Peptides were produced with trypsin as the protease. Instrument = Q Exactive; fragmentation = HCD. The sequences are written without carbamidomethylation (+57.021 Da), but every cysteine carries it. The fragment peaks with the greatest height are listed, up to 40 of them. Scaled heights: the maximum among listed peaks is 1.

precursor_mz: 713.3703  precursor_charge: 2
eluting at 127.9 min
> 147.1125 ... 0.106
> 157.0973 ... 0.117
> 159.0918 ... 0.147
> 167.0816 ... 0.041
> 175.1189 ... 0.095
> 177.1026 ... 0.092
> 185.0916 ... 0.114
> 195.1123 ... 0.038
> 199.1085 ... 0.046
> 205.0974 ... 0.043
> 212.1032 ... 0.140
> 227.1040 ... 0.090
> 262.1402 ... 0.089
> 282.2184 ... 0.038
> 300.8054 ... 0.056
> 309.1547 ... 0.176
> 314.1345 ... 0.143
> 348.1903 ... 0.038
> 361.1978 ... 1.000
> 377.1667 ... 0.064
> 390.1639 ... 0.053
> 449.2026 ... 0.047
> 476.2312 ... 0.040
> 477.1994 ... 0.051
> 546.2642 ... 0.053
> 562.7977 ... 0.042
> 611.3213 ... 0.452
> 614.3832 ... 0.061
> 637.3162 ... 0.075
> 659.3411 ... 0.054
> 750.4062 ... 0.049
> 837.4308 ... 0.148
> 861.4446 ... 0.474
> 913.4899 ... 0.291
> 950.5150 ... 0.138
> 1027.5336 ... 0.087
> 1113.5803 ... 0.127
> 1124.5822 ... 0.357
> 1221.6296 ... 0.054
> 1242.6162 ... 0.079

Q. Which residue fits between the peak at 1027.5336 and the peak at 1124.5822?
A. gap=97.0486; residue=proline (P); residue mass=97.0528

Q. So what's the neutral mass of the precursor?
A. Applying (m/z − 1.00728) × 2 yields 1424.726 Da.

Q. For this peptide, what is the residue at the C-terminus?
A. R (arginine).

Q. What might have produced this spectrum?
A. GFPPNPNILDWR, 99%

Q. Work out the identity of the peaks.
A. 159.0918 imm. W, 175.1189 y1, 177.1026 a2, 195.1123 internal PP, 205.0974 b2, 212.1032 internal PN, 309.1547 internal PPN, 361.1978 y2, 476.2312 y3, 562.7977 y9 2+, 611.3213 y10 2+, 837.4308 b8, 913.4899 y7, 950.5150 b9, 1027.5336 y8, 1124.5822 y9, 1221.6296 y10
Looks chimeric with: SPEYLSLFIDDK/2 at m/z 713.86, with 147.1125 y1, 185.0916 b2, 262.1402 y2, 314.1345 b3, 377.1667 y3, 477.1994 b4, 637.3162 y5, 750.4062 y6, 1113.5803 y9